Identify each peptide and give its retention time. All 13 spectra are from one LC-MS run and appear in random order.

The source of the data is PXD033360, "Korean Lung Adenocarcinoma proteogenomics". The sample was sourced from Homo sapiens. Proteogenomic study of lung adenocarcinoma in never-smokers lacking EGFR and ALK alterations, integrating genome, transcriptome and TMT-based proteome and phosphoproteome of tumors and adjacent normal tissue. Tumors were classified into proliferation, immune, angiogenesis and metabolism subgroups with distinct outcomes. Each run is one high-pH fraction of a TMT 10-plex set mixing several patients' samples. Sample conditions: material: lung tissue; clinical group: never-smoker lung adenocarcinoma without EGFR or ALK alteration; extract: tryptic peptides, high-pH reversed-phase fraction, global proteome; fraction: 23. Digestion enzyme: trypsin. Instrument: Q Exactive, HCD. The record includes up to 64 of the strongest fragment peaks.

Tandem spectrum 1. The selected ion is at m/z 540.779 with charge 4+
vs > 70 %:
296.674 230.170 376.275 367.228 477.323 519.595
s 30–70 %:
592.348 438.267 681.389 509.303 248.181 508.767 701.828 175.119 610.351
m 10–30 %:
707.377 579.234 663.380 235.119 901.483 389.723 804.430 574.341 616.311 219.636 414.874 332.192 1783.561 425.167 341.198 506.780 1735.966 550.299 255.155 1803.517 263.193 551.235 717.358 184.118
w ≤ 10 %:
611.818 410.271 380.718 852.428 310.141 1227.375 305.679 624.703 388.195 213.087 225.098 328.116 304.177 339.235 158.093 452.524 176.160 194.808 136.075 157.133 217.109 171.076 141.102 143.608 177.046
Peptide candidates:
- [+229.1629]-HAATAPPHSC[+57.0215]PPDDTK[+229.1629] - very high
Labelled peaks:
184.118: b(1) 2+
213.087: int(PD)
219.636: b(2) 2+
225.098: int(HS)
230.170: cleaved tag
235.119: int(PH)
255.155: b(3) 2+
305.679: b(4) 2+
310.141: int(PPD)
328.116: int(PDD)
332.192: b(5)-H2O 2+
339.235: a(1)
341.198: b(5) 2+
367.228: b(1)
376.275: y(1)
380.718: b(6)-H2O 2+
389.723: b(6) 2+
410.271: a(2)
425.167: int(PPDD)
438.267: b(2)
477.323: y(2)
506.780: b(8) 2+
509.303: b(3)
550.299: b(9) 2+
574.341: y(3)-H2O
579.234: int(PPHSC[+57.0215])
592.348: y(3)
610.351: b(4)
663.380: b(5)-H2O
681.389: b(5)
707.377: y(4)
804.430: y(5)
901.483: y(6)
Retention time: 76.5 min

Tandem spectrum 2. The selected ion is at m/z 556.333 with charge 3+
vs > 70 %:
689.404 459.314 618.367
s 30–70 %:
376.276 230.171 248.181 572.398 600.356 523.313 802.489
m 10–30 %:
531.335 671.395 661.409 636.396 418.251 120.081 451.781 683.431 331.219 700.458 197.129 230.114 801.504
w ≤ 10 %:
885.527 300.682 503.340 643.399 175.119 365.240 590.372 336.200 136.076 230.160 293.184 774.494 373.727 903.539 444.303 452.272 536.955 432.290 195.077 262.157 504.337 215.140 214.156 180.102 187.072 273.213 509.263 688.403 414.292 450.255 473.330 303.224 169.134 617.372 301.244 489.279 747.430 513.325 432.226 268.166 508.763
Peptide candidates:
- [+229.1629]-TSLSALTQLM[+15.9949]K[+229.1629] - very high
Labelled peaks:
197.129: int(LT-H2O)
215.140: int(LT)
230.114: int(TQ)
230.160: y(2)-CH4SO 2+
230.171: cleaved tag
262.157: y(2) 2+
303.224: a(1)
331.219: b(1)
376.276: y(1)
418.251: b(2)
459.314: y(2)-CH4SO
503.340: a(3)
513.325: b(3)-H2O
523.313: y(2)
531.335: b(3)
572.398: y(3)-CH4SO
590.372: a(4)
600.356: b(4)-H2O
618.367: b(4)
636.396: y(3)
661.409: a(5)
671.395: b(5)-H2O
689.404: b(5)
700.458: y(4)-CH4SO
747.430: y(4)-NH3
774.494: a(6)
801.504: y(5)-CH4SO
802.489: b(6)
885.527: b(7)-H2O
903.539: b(7)
Retention time: 151.5 min

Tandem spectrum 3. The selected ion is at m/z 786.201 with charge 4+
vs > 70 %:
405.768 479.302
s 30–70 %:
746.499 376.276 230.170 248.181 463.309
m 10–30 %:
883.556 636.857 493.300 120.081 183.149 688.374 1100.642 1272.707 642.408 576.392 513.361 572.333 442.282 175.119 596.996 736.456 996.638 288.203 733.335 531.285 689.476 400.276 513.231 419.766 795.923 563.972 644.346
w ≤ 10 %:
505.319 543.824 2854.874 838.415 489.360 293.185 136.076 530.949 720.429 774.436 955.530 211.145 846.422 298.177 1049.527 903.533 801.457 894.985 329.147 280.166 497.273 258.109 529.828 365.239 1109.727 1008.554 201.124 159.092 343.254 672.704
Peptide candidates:
- [+229.1629]-VALEM[+15.9949]LFTGEPISAQEALLHGLLSK[+229.1629] - high
Labelled peaks:
120.081: Imm-F
230.170: cleaved tag
280.166: int(PIS-H2O)
298.177: int(PIS)
329.147: int(AQE)
365.239: y(5)-NH3 2+
376.276: y(1)
400.276: b(2)
442.282: y(6) 2+
463.309: y(2)
497.273: int(PISAQ)
513.361: b(3)
576.392: y(3)
642.408: b(4)
689.476: y(4)
746.499: y(5)
883.556: y(6)
903.533: y(15) 2+
996.638: y(7)
1109.727: y(8)
1272.707: b(10)-CH4SO
Retention time: 173.6 min

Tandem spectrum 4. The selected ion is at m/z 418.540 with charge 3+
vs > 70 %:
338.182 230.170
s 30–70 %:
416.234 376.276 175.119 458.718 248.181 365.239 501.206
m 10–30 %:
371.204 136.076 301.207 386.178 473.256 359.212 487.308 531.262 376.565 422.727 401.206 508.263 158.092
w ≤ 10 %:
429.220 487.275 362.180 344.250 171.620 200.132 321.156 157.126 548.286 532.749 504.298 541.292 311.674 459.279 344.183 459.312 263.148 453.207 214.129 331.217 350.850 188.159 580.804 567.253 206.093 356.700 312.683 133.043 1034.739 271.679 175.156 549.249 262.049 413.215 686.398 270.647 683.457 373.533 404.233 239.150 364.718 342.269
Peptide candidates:
- [+229.1629]-ADDRNDYR - very high
Labelled peaks:
136.076: Imm-Y
158.092: y(1)-NH3
175.119: y(1)
230.170: cleaved tag
301.207: b(1)
321.156: y(2)-NH3
338.182: y(2)
344.183: b(4) 2+
362.180: y(5) 2+
386.178: int(DRN)
401.206: b(5) 2+
416.234: b(2)
453.207: y(3)
458.718: b(6) 2+
501.206: int(DDRN)
531.262: b(3)
567.253: y(4)
Retention time: 65.5 min

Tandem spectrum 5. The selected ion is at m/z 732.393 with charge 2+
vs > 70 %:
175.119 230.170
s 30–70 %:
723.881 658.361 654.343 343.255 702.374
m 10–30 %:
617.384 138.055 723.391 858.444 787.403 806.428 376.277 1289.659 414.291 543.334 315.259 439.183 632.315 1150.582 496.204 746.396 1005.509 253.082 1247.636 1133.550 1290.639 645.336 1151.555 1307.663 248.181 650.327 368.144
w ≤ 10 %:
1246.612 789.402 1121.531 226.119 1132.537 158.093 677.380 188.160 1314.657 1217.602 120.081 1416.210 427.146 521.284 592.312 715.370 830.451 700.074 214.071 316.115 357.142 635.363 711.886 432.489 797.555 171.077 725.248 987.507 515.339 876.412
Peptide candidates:
- [+229.1629]-LAEDEAFQRR - very high
Labelled peaks:
120.081: Imm-F
158.093: y(1)-NH3
175.119: y(1)
230.170: cleaved tag
315.259: a(1)
316.115: int(AED)
343.255: b(1)
414.291: b(2)
515.339: a(3)
543.334: b(3)
645.336: b(9) 2+
658.361: b(4)
677.380: y(5)
723.391: precursor-H2O 2+
723.881: precursor-NH3 2+
787.403: b(5)
789.402: y(6)-NH3
806.428: y(6)
858.444: b(6)
987.507: b(7)-H2O
1005.509: b(7)
1121.531: y(9)
1289.659: b(9)
Retention time: 103.5 min

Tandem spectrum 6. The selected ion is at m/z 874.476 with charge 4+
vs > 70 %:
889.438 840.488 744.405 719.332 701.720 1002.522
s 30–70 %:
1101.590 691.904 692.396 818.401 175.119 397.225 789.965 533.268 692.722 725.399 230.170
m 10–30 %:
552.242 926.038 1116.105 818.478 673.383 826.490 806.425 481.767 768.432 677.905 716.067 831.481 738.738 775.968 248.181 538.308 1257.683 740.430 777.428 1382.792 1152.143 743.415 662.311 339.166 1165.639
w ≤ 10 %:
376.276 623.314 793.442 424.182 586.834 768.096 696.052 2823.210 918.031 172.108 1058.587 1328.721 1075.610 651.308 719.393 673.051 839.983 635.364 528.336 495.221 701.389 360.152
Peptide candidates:
- [+229.1629]-QGLYDRLPPLPVTPGM[+15.9949]EGAGVVIAVGEGVSDR - high
Labelled peaks:
175.119: y(1)
230.170: cleaved tag
360.152: y(3)-NH3
481.767: b(6) 2+
528.336: b(3)
533.268: y(5)
538.308: b(7) 2+
586.834: b(8) 2+
635.364: b(9) 2+
662.311: y(6)
673.383: b(4)-H2O
691.904: b(10) 2+
719.332: y(7)
740.430: b(11) 2+
789.965: b(12) 2+
806.425: b(5)
818.401: y(8)
831.481: b(13)-H2O 2+
840.488: b(13) 2+
889.438: y(9)
1002.522: y(10)
1058.587: b(7)-NH3
1075.610: b(7)
1101.590: y(11)
1257.683: y(13)
1328.721: y(14)
1382.792: b(10)
Retention time: 157.9 min

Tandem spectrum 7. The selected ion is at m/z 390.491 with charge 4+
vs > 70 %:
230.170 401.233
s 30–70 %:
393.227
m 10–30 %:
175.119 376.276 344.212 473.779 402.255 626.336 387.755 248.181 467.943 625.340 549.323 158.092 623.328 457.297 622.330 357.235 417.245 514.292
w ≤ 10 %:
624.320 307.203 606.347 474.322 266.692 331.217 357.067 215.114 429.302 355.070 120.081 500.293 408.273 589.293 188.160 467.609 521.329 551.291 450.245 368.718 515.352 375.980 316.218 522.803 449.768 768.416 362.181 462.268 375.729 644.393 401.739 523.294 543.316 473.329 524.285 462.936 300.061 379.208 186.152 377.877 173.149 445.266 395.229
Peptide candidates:
- [+229.1629]-NLRGDIERK[+229.1629] - very high
Labelled peaks:
230.170: cleaved tag
266.692: y(2) 2+
307.203: b(3) 2+
316.218: a(1)
331.217: y(3) 2+
344.212: b(1)
376.276: y(1)
387.755: y(4) 2+
393.227: b(5) 2+
395.229: b(8) 3+
429.302: a(2)
445.266: y(5) 2+
449.768: b(6) 2+
457.297: b(2)
473.779: y(6) 2+
514.292: b(7) 2+
515.352: y(2)-NH3
543.316: y(7)-NH3 2+
644.393: y(3)-NH3
768.416: b(5)-NH3
Retention time: 88.0 min

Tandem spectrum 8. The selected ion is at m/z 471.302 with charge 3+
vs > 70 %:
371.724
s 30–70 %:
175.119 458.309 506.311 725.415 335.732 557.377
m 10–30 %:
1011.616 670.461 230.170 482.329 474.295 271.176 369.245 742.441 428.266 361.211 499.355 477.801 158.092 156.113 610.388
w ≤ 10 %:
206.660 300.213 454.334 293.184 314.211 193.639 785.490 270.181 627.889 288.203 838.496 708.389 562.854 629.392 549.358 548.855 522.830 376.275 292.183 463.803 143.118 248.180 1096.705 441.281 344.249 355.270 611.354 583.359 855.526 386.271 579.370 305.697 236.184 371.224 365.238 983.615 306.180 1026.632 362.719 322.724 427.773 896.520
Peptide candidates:
- [+229.1629]-RIQDIVGILR - very high
Labelled peaks:
158.092: y(1)-NH3
175.119: y(1)
193.639: b(1) 2+
230.170: cleaved tag
270.181: int(IVG)
271.176: y(2)-NH3
288.203: y(2)
305.697: b(3)-NH3 2+
314.211: b(3) 2+
335.732: y(6) 2+
362.719: b(4)-H2O 2+
371.724: b(4) 2+
386.271: b(1)
428.266: b(5) 2+
441.281: y(4)-NH3
458.309: y(4)
477.801: b(6) 2+
482.329: b(2)-NH3
499.355: b(2)
506.311: b(7) 2+
557.377: y(5)
562.854: b(8) 2+
610.388: b(3)-NH3
670.461: y(6)
725.415: b(4)-NH3
742.441: b(4)
785.490: y(7)
838.496: b(5)-NH3
855.526: b(5)
896.520: y(8)-NH3
983.615: a(7)
1011.616: b(7)
1026.632: y(9)
Retention time: 151.7 min

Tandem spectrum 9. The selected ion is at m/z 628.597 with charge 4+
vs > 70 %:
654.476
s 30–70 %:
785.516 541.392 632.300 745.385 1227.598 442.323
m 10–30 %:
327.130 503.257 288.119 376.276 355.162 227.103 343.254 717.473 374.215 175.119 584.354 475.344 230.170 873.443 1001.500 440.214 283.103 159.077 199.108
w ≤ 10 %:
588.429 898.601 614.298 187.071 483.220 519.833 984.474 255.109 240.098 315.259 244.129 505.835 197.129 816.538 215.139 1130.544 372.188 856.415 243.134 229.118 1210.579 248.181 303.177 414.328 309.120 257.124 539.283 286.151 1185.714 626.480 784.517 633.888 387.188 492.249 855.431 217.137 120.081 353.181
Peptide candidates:
- [+229.1629]-IVVLMLTGEVPEQQLEEAQR - very high
Labelled peaks:
159.077: int(TG)
175.119: y(1)
187.071: int(GE)
197.129: int(VP)
199.108: int(PE-CO)
215.139: int(LT)
227.103: int(PE)
229.118: int(EV)
230.170: cleaved tag
243.134: int(LE)
257.124: int(QQ)
286.151: y(2)-NH3
288.119: int(TGE)
303.177: y(2)
315.259: a(1)
343.254: b(1)
355.162: int(PEQ)
374.215: y(3)
387.188: int(TGEV)
414.328: a(2)
442.323: b(2)
483.220: int(PEQQ)
492.249: y(8)-H2O 2+
503.257: y(4)
541.392: b(3)
614.298: y(10) 2+
626.480: a(4)
632.300: y(5)
654.476: b(4)
745.385: y(6)
785.516: b(5)
855.431: y(7)-H2O
856.415: y(7)-NH3
873.443: y(7)
898.601: b(6)
984.474: y(8)-NH3
1001.500: y(8)
1130.544: y(9)
1185.714: b(9)
1210.579: y(10)-NH3
1227.598: y(10)
Retention time: 176.2 min

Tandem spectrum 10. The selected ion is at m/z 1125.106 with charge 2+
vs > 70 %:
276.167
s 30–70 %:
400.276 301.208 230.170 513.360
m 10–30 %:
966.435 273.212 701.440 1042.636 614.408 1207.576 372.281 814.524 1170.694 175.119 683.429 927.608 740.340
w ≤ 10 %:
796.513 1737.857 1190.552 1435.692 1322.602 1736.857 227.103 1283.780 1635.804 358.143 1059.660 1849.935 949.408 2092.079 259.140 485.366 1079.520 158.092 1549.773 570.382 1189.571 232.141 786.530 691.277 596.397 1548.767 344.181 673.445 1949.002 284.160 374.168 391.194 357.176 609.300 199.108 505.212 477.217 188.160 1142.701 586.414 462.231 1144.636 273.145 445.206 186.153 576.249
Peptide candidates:
- [+229.1629]-AVITSLLDQIPEMFADTR - very high
Labelled peaks:
158.092: y(1)-NH3
175.119: y(1)
199.108: int(PE-CO)
227.103: int(PE)
230.170: cleaved tag
259.140: y(2)-NH3
273.212: a(1)
276.167: y(2)
301.208: b(1)
357.176: int(LDQ)
358.143: int(PEM)
372.281: a(2)
374.168: y(3)-NH3
391.194: y(3)
400.276: b(2)
445.206: y(4)-NH3
462.231: y(4)
485.366: a(3)
505.212: int(PEMF)
513.360: b(3)
576.249: int(PEMFA)
586.414: a(4)
596.397: b(4)-H2O
609.300: y(5)
614.408: b(4)
673.445: a(5)
683.429: b(5)-H2O
691.277: int(PEMFAD)
701.440: b(5)
740.340: y(6)
786.530: a(6)
796.513: b(6)-H2O
814.524: b(6)
927.608: b(7)
949.408: y(8)-NH3
966.435: y(8)
1042.636: b(8)
1079.520: y(9)
1142.701: a(9)
1170.694: b(9)
1189.571: y(10)-H2O
1190.552: y(10)-NH3
1207.576: y(10)
1283.780: b(10)
1322.602: y(11)
1435.692: y(12)
1548.767: y(13)
1549.773: y(13) isotope
1635.804: y(14)
1736.857: y(15)
1737.857: y(15) isotope
1849.935: y(16)
1949.002: y(17)
Retention time: 181.1 min

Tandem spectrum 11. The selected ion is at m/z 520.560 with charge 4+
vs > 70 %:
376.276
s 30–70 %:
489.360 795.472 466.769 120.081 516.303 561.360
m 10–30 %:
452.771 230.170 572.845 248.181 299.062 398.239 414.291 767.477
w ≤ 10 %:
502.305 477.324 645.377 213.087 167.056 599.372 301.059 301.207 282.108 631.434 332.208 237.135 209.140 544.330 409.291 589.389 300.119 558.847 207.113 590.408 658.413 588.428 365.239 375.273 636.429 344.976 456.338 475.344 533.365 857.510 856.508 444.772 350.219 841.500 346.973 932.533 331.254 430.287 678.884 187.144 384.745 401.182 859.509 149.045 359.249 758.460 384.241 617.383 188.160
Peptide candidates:
- [+229.1629]-ALFPHHVIPDSFLK[+229.1629] - very high
Labelled peaks:
120.081: Imm-F
209.140: int(HV-CO)
213.087: int(PD)
230.170: cleaved tag
237.135: int(HV)
282.108: int(PDS-H2O)
300.119: int(PDS)
301.207: b(1)
350.219: int(HVI)
359.249: y(1)-NH3
376.276: y(1)
398.239: b(5) 2+
414.291: b(2)
466.769: b(6) 2+
489.360: y(2)
516.303: b(7) 2+
533.365: a(3)
561.360: b(3)
572.845: b(8) 2+
636.429: y(3)
658.413: b(4)
678.884: b(10) 2+
767.477: a(5)
795.472: b(5)
932.533: b(6)
Retention time: 149.7 min

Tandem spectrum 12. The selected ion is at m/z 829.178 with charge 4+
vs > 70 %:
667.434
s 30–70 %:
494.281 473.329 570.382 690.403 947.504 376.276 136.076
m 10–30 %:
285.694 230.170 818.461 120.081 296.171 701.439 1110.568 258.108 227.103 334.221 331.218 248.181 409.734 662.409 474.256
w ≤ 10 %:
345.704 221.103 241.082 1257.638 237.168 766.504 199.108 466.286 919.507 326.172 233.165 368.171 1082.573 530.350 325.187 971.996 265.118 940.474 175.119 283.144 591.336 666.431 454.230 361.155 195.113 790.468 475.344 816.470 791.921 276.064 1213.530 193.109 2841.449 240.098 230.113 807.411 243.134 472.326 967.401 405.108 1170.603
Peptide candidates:
- [+229.1629]-TYPVQEYFLEDC[+57.0215]IQM[+15.9949]THFVPPPK[+229.1629] - high
Labelled peaks:
120.081: Imm-F
136.076: Imm-Y
195.113: int(PP)
230.113: int(QE-CO)
230.170: cleaved tag
237.168: y(2) 2+
240.098: int(QE-H2O)
243.134: int(LE)
258.108: int(QE)
276.064: int(DC[+57.0215])
285.694: y(3) 2+
325.187: int(PVQ)
331.218: b(1)
334.221: y(4) 2+
376.276: y(1)
405.108: int(EDC[+57.0215])
454.230: int(PVQE)
466.286: a(2)
473.329: y(2)
494.281: b(2)
570.382: y(3)
591.336: b(3)
662.409: a(4)
667.434: y(4)
690.403: b(4)
766.504: y(5)
790.468: a(5)
818.461: b(5)
919.507: a(6)
947.504: b(6)
1082.573: a(7)
1110.568: b(7)
1257.638: b(8)
Retention time: 158.6 min

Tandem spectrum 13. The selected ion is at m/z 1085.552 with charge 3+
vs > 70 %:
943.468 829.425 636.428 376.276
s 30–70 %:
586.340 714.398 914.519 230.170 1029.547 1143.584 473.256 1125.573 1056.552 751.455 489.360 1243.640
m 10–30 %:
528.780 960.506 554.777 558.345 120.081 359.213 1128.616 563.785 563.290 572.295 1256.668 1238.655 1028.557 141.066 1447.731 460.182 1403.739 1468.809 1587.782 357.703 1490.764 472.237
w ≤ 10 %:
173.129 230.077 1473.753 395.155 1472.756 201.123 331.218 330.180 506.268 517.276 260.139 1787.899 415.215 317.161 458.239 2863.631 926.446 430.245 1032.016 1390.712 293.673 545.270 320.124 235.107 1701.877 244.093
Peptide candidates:
- [+229.1629]-ENIQDNISLFSLGM[+15.9949]GFDVDYDFLK[+229.1629] - very high
Labelled peaks:
120.081: Imm-F
173.129: int(IS-CO)
201.123: int(IS)
230.077: int(DN)
230.170: cleaved tag
235.107: int(FS)
244.093: int(QD)
320.124: int(GFD)
331.218: a(1)
359.213: b(1)
376.276: y(1)
473.256: b(2)
489.360: y(2)
506.268: y(6)-H2O 2+
558.345: a(3)
586.340: b(3)
636.428: y(3)
714.398: b(4)
751.455: y(4)
829.425: b(5)
914.519: y(5)
943.468: b(6)
1028.557: a(7)
1029.547: y(6)
1056.552: b(7)
1125.573: b(8)-H2O
1128.616: y(7)
1143.584: b(8)
1238.655: b(9)-H2O
1243.640: y(8)
1256.668: b(9)
1390.712: y(9)
1403.739: b(10)
1447.731: y(10)
1472.756: b(11)-H2O
1473.753: b(11)-NH3
1490.764: b(11)
1587.782: y(12)-CH4SO
1787.899: y(14)-CH4SO
Retention time: 177.0 min